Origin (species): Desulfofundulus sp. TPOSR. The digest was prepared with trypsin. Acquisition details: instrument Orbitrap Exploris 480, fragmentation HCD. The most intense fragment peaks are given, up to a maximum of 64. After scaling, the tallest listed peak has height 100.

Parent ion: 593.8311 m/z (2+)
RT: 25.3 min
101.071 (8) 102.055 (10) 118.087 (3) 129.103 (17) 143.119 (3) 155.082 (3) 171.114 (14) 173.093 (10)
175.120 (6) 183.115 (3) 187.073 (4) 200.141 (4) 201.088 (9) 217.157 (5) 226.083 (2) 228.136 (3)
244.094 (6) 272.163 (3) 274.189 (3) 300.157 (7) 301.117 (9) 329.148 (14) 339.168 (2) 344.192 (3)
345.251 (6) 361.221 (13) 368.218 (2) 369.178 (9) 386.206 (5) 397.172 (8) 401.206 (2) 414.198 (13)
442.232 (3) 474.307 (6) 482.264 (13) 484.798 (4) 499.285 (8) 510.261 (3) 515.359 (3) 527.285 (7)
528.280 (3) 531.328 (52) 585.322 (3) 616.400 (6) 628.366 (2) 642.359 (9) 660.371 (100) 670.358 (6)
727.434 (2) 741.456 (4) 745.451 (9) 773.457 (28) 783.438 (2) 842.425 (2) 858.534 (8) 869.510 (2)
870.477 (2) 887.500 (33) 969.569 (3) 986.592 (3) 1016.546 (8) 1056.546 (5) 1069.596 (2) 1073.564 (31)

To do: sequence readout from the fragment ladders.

Neutral mass 1185.648 Da (precursor m/z 593.8311, 2+).

y ions in order from the C-terminus, measured from water plus a proton (19.018):
y1 175.120: +156.102 = R
y2 274.189: +99.069 = V
y3 361.221: +87.032 = S
y4 474.307: +113.086 = L/I
y5 531.328: +57.021 = G
y6 660.371: +129.043 = E
y7 773.457: +113.086 = L/I
y8 887.500: +114.043 = N
y9 1016.546: +129.046 = E
y10 1073.564: +57.018 = G
Remaining mass between the last y ion and MH+: 113.09 = L/I

b ions in order from the N-terminus, measured from a proton (1.007):
b2 171.114: +170.107 = a mass that would fit A + V, or G + L/I
b3 300.157: +129.043 = E
b4 414.198: +114.041 = N
b5 527.285: +113.087 = L/I

The matched peptide is LGENIEGLSVR, calculated mass 1185.635 Da. Caveat: nothing in these steps tells L from I.

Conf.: confident
Assigned peaks: [(102.055, "Imm-E"), (143.119, "a2"), (171.114, "b2"), (175.120, "y1"), (187.073, "int GE"), (200.141, "int NI-CO"), (226.083, "int EN-H2O"), (228.136, "int NI"), (244.094, "int EN"), (272.163, "a3"), (274.189, "y2"), (300.157, "b3"), (301.117, "int GEN"), (344.192, "y3-NH3"), (361.221, "y3"), (386.206, "a4"), (397.172, "b4-NH3"), (414.198, "b4"), (474.307, "y4"), (510.261, "b5-NH3"), (527.285, "b5"), (528.280, "y10-H2O²⁺"), (531.328, "y5"), (642.359, "y6-H2O"), (660.371, "y6"), (773.457, "y7"), (870.477, "y8-NH3"), (887.500, "y8"), (1016.546, "y9"), (1056.546, "y10-NH3"), (1073.564, "y10")]